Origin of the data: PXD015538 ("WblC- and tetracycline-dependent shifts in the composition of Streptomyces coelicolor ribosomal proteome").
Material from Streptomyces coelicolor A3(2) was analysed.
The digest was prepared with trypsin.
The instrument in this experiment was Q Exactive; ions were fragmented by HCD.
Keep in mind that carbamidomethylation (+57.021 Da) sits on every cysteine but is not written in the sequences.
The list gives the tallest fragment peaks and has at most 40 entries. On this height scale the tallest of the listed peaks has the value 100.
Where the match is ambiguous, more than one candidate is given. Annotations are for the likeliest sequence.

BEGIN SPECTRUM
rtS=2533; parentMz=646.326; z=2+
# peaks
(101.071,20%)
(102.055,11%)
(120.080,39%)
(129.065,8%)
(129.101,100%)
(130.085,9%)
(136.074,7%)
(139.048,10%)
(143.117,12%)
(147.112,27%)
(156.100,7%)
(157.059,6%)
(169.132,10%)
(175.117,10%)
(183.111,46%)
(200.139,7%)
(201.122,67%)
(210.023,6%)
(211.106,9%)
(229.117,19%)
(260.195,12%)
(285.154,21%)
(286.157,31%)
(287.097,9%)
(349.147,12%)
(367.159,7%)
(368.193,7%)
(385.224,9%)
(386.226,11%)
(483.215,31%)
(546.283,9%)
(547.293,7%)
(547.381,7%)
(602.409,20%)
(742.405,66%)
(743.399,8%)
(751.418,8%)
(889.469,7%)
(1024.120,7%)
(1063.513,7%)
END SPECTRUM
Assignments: a1 = 102.06 | imm(F) = 120.08 | y1-H2O = 129.10 | y1-NH3 = 130.09 | y1 = 147.11 | a2 = 201.12 | b2-H2O = 211.11 | b2 = 229.12 | y2 = 260.20 | int. GND = 287.10 | int. PVGN = 368.19 | int. PVGND = 483.22 | y5 = 546.28 | y7 = 742.41 | y8 = 889.47
Sequence: EVSSFPVGNDIK
Match probability: 99%
Elemental formula: C57H90N14O20
Theoretical neutral mass: 1290.6456 Da
Bond coverage: 6 of 11
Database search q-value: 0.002
Organism: Streptomyces coelicolor
Residues whose order the peaks leave open: E1-V2, P6-V7, G8-D10